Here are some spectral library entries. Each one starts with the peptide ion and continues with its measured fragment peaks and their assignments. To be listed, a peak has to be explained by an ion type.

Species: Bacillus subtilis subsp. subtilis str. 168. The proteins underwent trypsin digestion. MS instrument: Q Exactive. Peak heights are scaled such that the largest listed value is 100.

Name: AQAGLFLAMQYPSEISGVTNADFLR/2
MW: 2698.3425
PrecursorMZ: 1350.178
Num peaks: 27
120.0813 5 imm. F
175.1194 7 y1
200.1025 6 b2
242.1503 7 internal AGL
261.1606 5 internal LF
318.1817 3 internal GLF
332.1970 4 internal FLA
389.2172 6 internal AGLF
413.2492 6 a5
424.2196 3 b5-NH3
435.2714 15 y3
441.2459 5 b5
571.2856 5 b6-NH3
588.3146 6 b6
684.3740 5 b7-NH3
701.4055 4 b7
772.4324 7 b8
836.4286 7 y7
1079.5457 11 y10
1192.6169 5 y11
1194.5981 5 b11
1505.7593 100 y14
1668.8280 32 y15
1779.8615 6 y16-NH3
1796.8624 10 y16
1927.9429 19 y17
1998.9429 15 y18
Estimated probability: 99%

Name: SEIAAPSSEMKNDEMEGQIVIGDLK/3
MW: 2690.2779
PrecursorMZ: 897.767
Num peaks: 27
129.1020 17 y1-H2O
147.1131 11 y1
185.0919 6 internal PS
185.1291 17 internal IA
189.0872 30 a2
199.0727 8 b2-H2O
217.0821 100 b2
256.1663 8 internal IAA
260.1971 34 y2
312.1543 8 b3-H2O
330.1658 61 b3
383.1934 6 b4-H2O
401.2079 32 b4
432.2440 32 y4
444.2454 10 a5
454.2298 8 b5-H2O
472.2394 15 b5
545.3289 22 y5
644.3983 20 y6
660.3051 7 internal PSSEMK
757.4861 9 y7
942.5620 19 y9
1071.6105 6 y10
1146.0623 7 y21++
1560.7535 6 y14
2220.0647 83 y20
2362.1282 19 y22
Estimated probability: 99%